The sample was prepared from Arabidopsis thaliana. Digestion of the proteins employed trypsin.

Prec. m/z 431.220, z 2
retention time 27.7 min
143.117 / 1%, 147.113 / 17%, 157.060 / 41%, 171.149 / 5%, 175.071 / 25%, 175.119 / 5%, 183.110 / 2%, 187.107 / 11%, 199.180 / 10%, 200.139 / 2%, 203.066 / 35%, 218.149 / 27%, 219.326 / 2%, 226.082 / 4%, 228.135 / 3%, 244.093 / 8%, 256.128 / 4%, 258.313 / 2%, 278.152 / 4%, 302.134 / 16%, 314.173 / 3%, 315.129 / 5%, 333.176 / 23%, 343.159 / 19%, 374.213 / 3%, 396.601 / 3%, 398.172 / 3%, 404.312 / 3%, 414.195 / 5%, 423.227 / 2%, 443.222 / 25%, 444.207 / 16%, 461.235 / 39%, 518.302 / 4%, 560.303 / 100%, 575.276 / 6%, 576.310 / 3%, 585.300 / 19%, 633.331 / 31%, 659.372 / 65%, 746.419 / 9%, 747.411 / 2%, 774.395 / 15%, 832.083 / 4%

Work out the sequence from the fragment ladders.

Precursor at m/z 431.220 and 2+, hence neutral mass 860.425 Da.

y ladder, starting at 19.018 for water plus a proton, read from the C-terminus:
y1 147.113: +128.095 = K
y2 218.149: +71.036 = A
y3 333.176: +115.027 = D
y4 461.235: +128.059 = Q
y5 560.303: +99.068 = V
y6 659.372: +99.069 = V
y7 774.395: +115.023 = D
Interval from the last y ion to the full peptide (MH+): 87.04 = S

b-ion ladder, read starting at the N-terminus, from a single proton (1.007):
b2 203.066: +202.059 = a gap that could be A + M, or C + V, or D + S
b3 302.134: +99.068 = V

Assigned peptide SDVVQDAK, theoretical mass 860.424 Da.

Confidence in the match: 0.99
Annotated peaks: 147.113: y1, 175.071: a2, 200.139: y2-H2O, 203.066: b2, 218.149: y2, 228.135: internal VQ, 244.093: internal QD, 302.134: b3, 314.173: internal DVV, 315.129: internal QDA, 333.176: y3, 343.159: internal VQD, 414.195: internal VQDA, 443.222: y4-H2O, 444.207: y4-NH3, 461.235: y4, 560.303: y5, 659.372: y6, 774.395: y7